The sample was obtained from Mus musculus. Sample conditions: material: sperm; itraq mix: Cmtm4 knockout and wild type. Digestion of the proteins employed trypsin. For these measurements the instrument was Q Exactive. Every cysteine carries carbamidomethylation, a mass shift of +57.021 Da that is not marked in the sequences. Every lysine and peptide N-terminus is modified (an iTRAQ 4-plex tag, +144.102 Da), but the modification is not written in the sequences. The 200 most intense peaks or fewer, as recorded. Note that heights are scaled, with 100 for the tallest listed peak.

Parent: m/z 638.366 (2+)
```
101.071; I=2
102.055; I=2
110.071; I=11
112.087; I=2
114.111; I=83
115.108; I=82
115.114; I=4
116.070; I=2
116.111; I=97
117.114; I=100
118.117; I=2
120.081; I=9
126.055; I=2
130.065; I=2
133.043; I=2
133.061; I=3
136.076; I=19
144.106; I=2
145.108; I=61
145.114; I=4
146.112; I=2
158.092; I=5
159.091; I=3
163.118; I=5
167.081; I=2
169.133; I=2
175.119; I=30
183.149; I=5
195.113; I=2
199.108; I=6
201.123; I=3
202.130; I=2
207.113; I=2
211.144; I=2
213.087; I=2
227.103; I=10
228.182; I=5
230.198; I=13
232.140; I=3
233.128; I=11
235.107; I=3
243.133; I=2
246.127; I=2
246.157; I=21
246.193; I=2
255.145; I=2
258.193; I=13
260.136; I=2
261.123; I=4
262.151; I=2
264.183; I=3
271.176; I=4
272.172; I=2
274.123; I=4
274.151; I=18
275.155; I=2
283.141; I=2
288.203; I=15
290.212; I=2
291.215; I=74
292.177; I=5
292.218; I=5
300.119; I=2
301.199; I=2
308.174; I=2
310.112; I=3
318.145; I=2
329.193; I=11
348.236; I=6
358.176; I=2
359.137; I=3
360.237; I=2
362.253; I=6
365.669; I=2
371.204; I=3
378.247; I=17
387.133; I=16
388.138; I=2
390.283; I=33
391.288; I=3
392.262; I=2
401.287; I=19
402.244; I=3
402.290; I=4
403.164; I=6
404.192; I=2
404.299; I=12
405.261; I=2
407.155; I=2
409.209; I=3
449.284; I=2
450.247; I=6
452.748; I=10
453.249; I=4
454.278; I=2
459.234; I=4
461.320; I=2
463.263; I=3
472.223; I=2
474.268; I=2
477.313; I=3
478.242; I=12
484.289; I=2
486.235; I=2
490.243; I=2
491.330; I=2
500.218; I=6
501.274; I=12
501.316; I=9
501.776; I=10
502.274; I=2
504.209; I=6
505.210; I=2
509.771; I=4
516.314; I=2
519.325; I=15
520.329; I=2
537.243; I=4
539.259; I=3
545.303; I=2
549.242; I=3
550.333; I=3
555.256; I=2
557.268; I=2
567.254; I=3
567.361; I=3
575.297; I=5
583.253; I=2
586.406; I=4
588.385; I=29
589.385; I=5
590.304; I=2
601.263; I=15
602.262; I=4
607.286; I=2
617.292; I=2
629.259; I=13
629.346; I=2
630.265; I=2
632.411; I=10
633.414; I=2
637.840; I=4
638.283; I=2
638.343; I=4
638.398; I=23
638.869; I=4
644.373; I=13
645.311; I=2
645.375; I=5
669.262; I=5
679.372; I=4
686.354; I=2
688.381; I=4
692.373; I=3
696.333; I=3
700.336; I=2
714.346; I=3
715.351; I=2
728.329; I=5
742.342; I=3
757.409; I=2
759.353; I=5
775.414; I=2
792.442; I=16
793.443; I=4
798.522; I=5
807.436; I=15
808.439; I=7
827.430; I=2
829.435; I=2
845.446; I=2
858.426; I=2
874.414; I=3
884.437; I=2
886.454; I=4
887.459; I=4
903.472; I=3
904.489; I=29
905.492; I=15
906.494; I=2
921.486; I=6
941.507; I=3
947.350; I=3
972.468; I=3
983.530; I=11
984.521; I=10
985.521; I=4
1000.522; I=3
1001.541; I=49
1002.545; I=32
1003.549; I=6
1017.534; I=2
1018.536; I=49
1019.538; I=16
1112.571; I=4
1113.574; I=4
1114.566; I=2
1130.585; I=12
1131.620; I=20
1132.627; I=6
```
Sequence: LPECLEVK
Assignment confidence: 99%
Modified residues: only the fixed ones; Formula: C51[13C]6H98N12[15N]2O16S; Intensity explained: 46%; Observed mass: 1274.717 Da
Peak assignments:
291.215,y1
390.283,y2
519.325,y3
632.411,y4
792.442,y5
921.486,y6
1018.536,y7
509.771,y7^2+
258.193,b1
484.289,b3
757.409,b5
886.454,b6
501.316,y3-H2O
775.414,y5-NH3
903.472,y6-H2O
1000.522,y7-H2O
230.198,a1
387.133,int PEC
403.164,int ECL
500.218,int PECL
629.259,int PECLE
728.329,int PECLEV
102.055,imm. E
133.043,imm. C(cam)
145.108,whole tag
114.111,reporter ion
115.108,reporter ion
115.114,reporter ion
116.111,reporter ion
117.114,reporter ion
118.117,reporter ion isotope
146.112,whole tag isotope
292.218,y1 isotope
388.138,int PEC isotope
391.288,y2 isotope
520.329,y3 isotope
630.265,int PECLE isotope
633.414,y4 isotope
793.443,y5 isotope
887.459,b6 isotope
1019.538,y7 isotope